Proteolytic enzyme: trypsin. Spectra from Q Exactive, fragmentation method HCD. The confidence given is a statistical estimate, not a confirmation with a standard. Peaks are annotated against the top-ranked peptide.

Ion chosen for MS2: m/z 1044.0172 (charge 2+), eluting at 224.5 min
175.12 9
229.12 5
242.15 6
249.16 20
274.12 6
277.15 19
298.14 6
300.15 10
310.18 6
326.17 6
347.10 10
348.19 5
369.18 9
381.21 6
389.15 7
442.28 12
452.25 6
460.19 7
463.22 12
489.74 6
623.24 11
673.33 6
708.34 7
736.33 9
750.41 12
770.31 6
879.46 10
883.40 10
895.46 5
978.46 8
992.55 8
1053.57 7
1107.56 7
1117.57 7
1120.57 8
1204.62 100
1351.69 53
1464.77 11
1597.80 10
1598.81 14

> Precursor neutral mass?
The calculation (m/z − 1.00728) × 2 returns 2086.020 Da.

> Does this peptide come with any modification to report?
Yes, the following: carbamidomethylation on C5.

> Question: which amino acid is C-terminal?
It is lysine (K).

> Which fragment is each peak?
- internal DI, 229.12
- internal QL, 242.15
- a2, 249.16
- internal C[Carbamidomethyl]I, 274.12
- b2, 277.15
- internal LAD, 300.15
- y2, 310.18
- internal PDI, 326.17
- internal ADC[Carbamidomethyl], 347.10
- b3, 348.19
- y3, 381.21
- internal DC[Carbamidomethyl]I, 389.15
- y4, 452.25
- internal LADC[Carbamidomethyl], 460.19
- b4, 463.22
- b5, 623.24
- a6, 708.34
- b6, 736.33
- y7, 750.41
- y8, 879.46
- b7, 883.40
- y9, 992.55
- y10, 1107.56
- y11, 1204.62
- y12, 1351.69
- y13, 1464.77

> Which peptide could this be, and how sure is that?
* YLADC[Carbamidomethyl]IFPDIEGQLAAYK (prob. 0.90)

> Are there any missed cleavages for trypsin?
None were missed.

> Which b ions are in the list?
b2, b3, b4, b5, b6 and b7.